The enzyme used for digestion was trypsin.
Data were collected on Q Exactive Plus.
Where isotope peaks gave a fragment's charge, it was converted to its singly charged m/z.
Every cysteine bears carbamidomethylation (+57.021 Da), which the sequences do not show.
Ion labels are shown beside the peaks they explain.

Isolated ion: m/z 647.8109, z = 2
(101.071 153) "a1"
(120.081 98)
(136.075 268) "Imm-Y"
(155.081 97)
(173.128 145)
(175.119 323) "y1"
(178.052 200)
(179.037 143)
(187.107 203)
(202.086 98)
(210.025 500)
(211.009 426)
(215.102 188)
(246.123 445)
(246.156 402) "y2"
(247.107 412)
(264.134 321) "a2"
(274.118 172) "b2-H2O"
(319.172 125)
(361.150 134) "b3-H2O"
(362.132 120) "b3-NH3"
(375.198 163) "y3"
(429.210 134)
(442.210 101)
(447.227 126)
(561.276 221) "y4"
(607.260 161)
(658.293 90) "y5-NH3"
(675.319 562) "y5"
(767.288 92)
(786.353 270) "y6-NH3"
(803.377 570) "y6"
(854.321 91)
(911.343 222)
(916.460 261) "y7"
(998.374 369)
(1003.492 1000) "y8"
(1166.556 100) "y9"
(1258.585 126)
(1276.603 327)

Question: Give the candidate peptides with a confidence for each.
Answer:
1. QYSLQNWEAR, confident